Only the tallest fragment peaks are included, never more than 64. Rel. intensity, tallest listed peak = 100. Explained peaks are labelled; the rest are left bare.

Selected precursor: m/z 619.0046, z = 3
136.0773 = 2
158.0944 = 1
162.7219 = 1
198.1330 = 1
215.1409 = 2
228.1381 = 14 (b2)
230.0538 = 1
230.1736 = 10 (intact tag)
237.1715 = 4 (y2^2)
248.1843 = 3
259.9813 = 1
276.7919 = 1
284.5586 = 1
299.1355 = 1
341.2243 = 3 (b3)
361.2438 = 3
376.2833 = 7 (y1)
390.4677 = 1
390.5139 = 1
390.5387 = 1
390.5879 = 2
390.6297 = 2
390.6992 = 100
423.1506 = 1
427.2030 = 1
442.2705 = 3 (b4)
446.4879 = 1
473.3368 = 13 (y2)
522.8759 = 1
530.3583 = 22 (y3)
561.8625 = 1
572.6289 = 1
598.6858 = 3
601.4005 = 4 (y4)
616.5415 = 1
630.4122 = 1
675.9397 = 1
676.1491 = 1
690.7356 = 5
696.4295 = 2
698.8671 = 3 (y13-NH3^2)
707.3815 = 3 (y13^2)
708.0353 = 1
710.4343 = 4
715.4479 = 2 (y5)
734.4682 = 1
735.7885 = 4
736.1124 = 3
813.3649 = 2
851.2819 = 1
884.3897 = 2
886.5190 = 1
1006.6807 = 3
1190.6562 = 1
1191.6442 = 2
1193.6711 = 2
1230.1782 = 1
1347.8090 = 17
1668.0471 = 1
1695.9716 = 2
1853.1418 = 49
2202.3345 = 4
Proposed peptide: LNITPNSGATGNNAGPK(tmt)
P(correct): 0.70
Alternatives: another sequence or form - 0.30

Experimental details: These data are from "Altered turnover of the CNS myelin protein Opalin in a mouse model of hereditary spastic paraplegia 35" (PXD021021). The biological material was derived from Mus musculus. The study asks how loss of fatty acid 2-hydroxylase (FA2H), the cause of spastic paraplegia 35, changes the protein make-up of central nervous system myelin. Brain myelin from wild-type and FA2H knockout mice aged 6, 13 and 17 months was compared by TMT-labelled quantitative proteomics. The sample: material: brain myelin; mixed conditions: wild type and FA2H knockout at 6, 13 and 17 months. Enzyme used for proteolysis: trypsin. The instrument used was LTQ Orbitrap Velos. These are deconvoluted peaks, so an ion of higher charge, the precursor included, can appear at its 1+ m/z.